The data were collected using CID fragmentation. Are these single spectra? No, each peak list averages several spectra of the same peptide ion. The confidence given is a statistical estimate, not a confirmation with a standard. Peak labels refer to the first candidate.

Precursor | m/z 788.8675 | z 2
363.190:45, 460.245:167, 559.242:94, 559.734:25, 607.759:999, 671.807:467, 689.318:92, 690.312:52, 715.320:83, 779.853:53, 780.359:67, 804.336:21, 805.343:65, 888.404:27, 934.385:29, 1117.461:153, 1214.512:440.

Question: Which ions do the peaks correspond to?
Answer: [(689.318, "y5"), (804.336, "y6 +D"), (1117.461, "y9 +PSE"), (559.242, "y9^2"), (1214.512, "y10 +P"), (607.759, "y10^2"), (671.807, "y11^2 +K"), (715.320, "y12^2 +S"), (363.190, "b3 +FSK"), (460.245, "b4 +P"), (888.404, "b8"), (779.853, "parent-H2O^2"), (690.312, "y5 isotope"), (780.359, "parent-H2O^2 isotope")]

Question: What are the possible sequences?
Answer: FSKPPSEDTYYSR
P(correct): 0.99
Other candidates: -